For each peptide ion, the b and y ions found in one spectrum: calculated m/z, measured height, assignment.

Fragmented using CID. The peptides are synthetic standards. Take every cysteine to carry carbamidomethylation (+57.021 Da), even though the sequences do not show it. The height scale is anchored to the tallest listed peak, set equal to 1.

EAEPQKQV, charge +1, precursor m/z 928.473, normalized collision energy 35
  374.240, 0.140 [y_3]
  555.241, 0.050 [b_5]
  599.351, 1.000 [y_5]
  683.336, 0.070 [b_6]
  728.394, 0.080 [y_6]
  799.431, 0.100 [y_7]
  811.394, 0.310 [b_7]

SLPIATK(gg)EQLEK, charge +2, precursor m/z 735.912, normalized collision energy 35
  389.239, 0.010 [y_3]
  517.298, 0.020 [y_4]
  530.785, 0.010 [y_8^2]
  635.854, 1.000 [y_10^2]
  646.341, 0.040 [y_5]
  825.483, 0.010 [b_7]
  888.479, 0.030 [y_6]
  989.526, 0.070 [y_7]
  1060.563, 0.100 [y_8]
  1173.647, 0.010 [y_9]
  1195.668, 0.010 [b_10]
  1270.700, 0.020 [y_10]
  1324.711, 0.020 [b_11]

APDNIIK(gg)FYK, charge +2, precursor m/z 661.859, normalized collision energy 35
  284.124, 0.060 [b_3]
  310.176, 0.110 [y_2]
  398.167, 0.080 [b_4]
  457.245, 0.380 [y_3]
  463.279, 0.010 [y_6^2]
  511.251, 0.250 [b_5]
  520.300, 0.030 [y_7^2]
  577.814, 0.090 [y_8^2]
  588.806, 0.040 [b_9^2]
  624.335, 0.160 [b_6]
  626.340, 0.790 [y_9^2]
  699.382, 0.540 [y_4]
  812.466, 1.000 [y_5]
  866.473, 0.210 [b_7]
  925.551, 0.160 [y_6]
  1013.541, 0.110 [b_8]
  1039.594, 0.180 [y_7]
  1154.620, 0.190 [y_8]
  1176.605, 0.180 [b_9]